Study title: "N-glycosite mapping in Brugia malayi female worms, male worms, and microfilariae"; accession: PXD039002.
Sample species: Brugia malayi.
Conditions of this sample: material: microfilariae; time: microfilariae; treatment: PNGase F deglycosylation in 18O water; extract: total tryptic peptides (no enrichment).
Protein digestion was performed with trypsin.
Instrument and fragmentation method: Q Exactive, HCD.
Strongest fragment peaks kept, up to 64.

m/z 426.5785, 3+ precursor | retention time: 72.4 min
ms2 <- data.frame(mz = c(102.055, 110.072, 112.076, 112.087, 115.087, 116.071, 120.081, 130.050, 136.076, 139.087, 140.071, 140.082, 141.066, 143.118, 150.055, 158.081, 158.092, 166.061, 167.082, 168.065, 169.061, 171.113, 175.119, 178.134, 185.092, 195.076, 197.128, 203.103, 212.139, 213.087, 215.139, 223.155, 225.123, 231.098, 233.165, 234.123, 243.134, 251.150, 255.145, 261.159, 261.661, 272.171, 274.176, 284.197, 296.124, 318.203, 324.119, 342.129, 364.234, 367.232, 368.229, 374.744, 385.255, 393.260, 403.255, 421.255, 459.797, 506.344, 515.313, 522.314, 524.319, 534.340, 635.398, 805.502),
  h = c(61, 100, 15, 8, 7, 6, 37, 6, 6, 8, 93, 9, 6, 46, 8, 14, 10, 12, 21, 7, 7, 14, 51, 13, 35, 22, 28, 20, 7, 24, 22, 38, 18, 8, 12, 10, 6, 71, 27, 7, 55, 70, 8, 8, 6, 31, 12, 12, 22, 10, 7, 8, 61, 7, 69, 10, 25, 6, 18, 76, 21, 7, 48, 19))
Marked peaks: 175.119 is y1 | 272.171 is y2 | 385.255 is y3 | 522.314 is y4 | 261.661 is y4(2+) | 635.398 is y5 | 318.203 is y5(2+) | 374.744 is y6(2+) | 805.502 is y7 | 403.255 is y7(2+) | 459.797 is y8(2+) | 524.319 is y9(2+) | 231.098 is b2 | 158.092 is y1-17 | 255.145 is y2-17 | 368.229 is y3-17 | 515.313 is y9-18(2+) | 213.087 is b2-18 | 342.129 is b3-18 | 102.055 is a1 | 203.103 is a2 | 143.118 is internal LG-28 | 171.113 is internal LG | 215.139 is internal EL-28 | 223.155 is internal LH-28 | 225.123 is internal EL-18 | 243.134 is internal EL | 251.150 is internal LH | 284.197 is internal LGI | 364.234 is internal ILH | 421.255 is internal GILH | 110.072 is immonium H | 112.087 is immonium R-17
Proposed peptide: ETELGILHLPR
Reliability: very high
Also possible: none
Theoretical neutral mass: 1276.7139 Da
Explained intensity: 71%
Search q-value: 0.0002
Observed mass: 1276.714 Da
Order not fixed by the main ion series: E1-T2